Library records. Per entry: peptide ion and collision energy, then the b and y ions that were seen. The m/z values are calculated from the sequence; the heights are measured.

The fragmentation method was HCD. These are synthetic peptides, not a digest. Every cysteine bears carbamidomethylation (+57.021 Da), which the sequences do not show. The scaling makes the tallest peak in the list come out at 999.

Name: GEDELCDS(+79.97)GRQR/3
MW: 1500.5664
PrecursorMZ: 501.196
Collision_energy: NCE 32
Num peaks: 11
175.1190 569 y1
187.0713 999 b2
258.6537 120 y4^2+
302.0983 310 b3
303.1775 180 y2
342.1529 180 y5^2+
459.2786 70 y3
479.6817 360 y7^2+
536.2237 539 y8^2+
600.7450 589 y9^2+
658.2585 589 y10^2+

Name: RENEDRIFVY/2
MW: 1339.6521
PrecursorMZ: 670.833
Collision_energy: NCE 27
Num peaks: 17
182.0812 170 y1
281.1496 170 y2
286.1510 110 b2
400.1939 30 b3
400.6859 430 b6^2+
428.2180 30 y3
457.2279 130 b7^2+
529.2365 340 b4
530.7621 430 b8^2+
580.2964 999 b9^2+
644.2634 809 b5
697.4032 789 y5
800.3646 20 b6
812.4301 280 y6
941.4727 30 y7
1055.5156 110 y8
1184.5582 130 y9

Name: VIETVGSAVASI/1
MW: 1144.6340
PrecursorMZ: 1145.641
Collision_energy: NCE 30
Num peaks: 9
213.1598 476 b2
219.1339 200 y2
342.2024 446 b3
443.2500 999 b4
542.3184 476 b5
599.3399 323 b6
686.3719 261 b7
703.3985 261 y8
757.4091 860 b8

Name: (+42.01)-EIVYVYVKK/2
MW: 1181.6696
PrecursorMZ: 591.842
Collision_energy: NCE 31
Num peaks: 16
147.1128 80 y1
275.2078 150 y2
285.1445 749 b2
374.2762 80 y3
384.2129 300 b3
400.2393 50 y6^2+
449.7735 170 y7^2+
506.3155 270 y8^2+
537.3395 190 y4
547.2762 110 b4
636.4079 280 y5
646.3447 70 b5
799.4713 999 y6
809.4080 20 b6
898.5397 539 y7
1011.6237 110 y8

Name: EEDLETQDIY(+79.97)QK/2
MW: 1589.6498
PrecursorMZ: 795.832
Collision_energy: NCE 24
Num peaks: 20
147.1128 110 y1
259.0925 110 b2
275.1714 70 y2
374.1194 210 b3
487.2035 130 b4
518.2010 629 y3
609.2761 80 y9^2+
616.2460 170 b5
631.2851 160 y4
666.7896 100 y10^2+
717.2938 90 b6
731.3109 30 y11^2+
746.3121 410 y5
874.3706 100 y6
960.3793 110 b8
975.4183 999 y7
1073.4634 100 b9
1104.4609 509 y8
1217.5449 150 y9
1332.5719 220 y10

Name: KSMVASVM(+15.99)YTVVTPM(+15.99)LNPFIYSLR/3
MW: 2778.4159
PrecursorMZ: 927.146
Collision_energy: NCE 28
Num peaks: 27
175.1190 125 y1
375.2350 125 y3
425.7117 83 b8^2+
446.2432 166 b4
448.2554 83 y7^2+
517.2803 125 b5
538.2984 229 y4
557.7672 146 b10^2+
651.3824 104 y5
683.8630 999 y11^2+
703.3807 270 b7
707.3594 146 b13^2+
734.3868 208 y12^2+
798.4509 83 y6
850.4161 146 b8
895.5036 958 y7
1009.5466 583 y8
1013.4794 104 b9
1114.5271 208 b10
1122.6306 208 y9
1213.5956 291 b11
1269.6660 125 y10
1312.6639 208 b12
1366.7188 978 y11
1413.7117 354 b13
1467.7665 208 y12
1566.8348 83 y13

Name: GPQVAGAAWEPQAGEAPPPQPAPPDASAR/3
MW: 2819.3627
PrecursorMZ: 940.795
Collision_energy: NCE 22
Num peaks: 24
357.1825 50 y7^2+
382.2085 20 b4
404.2252 10 y4
441.2274 20 y9^2+
453.2456 20 b5
553.7831 30 y11^2+
581.3042 30 b7
602.3094 100 y12^2+
650.8359 999 y13^2+
652.3413 30 b8
686.3544 60 y14^2+
713.3577 60 y7
838.4206 40 b9
881.4476 110 y9
927.4607 100 y19^2+
967.4632 100 b10
991.9819 20 y20^2+
1106.5588 50 y11
1192.5746 10 b12
1203.6117 80 y12
1263.6117 20 b13
1300.6644 130 y13
1449.6757 20 b15
1520.7129 230 b16

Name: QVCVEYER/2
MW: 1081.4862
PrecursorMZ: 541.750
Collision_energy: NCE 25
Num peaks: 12
175.1190 90 y1
228.1343 210 b2
304.1616 100 y2
388.1649 40 b3
428.1869 430 y6^2+
467.2249 420 y3
477.7211 30 y7^2+
487.2333 20 b4
596.2675 899 y4
695.3359 490 y5
855.3665 999 y6
954.4349 60 y7

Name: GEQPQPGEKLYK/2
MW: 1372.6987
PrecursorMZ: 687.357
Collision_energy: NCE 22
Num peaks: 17
147.1128 110 y1
187.0713 190 b2
310.1761 100 y2
315.1299 500 b3
412.1827 50 b4
423.2602 40 y3
530.2953 809 y9^2+
540.2413 140 b5
551.3552 90 y4
594.3246 430 y10^2+
614.3038 50 b11^2+
823.3581 70 b8
834.4720 549 y7
962.5306 40 y8
1059.5834 999 y9
1064.5371 100 b10
1227.6005 110 b11

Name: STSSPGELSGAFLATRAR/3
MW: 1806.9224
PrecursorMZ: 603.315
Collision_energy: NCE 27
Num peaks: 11
189.0870 210 b2
276.1190 10 b3
363.1510 20 b4
481.7802 10 y9^2+
525.2961 50 y10^2+
581.8382 70 y11^2+
646.3595 30 y12^2+
674.8702 140 y13^2+
723.3966 999 y14^2+
766.9126 200 y15^2+
810.4286 599 y16^2+

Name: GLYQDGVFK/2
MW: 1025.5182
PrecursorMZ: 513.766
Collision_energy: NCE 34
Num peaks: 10
147.1128 220 y1
171.1128 170 b2
294.1812 370 y2
334.1761 50 b3
393.2496 100 y3
428.7136 100 y7^2+
450.2711 290 y4
565.2980 999 y5
693.3566 270 y6
856.4199 559 y7

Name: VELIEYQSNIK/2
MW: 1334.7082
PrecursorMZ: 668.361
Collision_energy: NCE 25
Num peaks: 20
147.1128 60 y1
229.1183 899 b2
260.1969 30 y2
342.2024 689 b3
374.2398 40 y3
455.2864 120 b4
461.2718 150 y4
497.7638 30 y8^2+
554.3058 120 y9^2+
584.3290 60 b5
589.3304 130 y5
618.8271 20 y10^2+
747.3923 20 b6
752.3937 440 y6
875.4509 10 b7
881.4363 999 y7
994.5204 549 y8
1107.6045 500 y9
1189.6100 20 b10
1236.6471 50 y10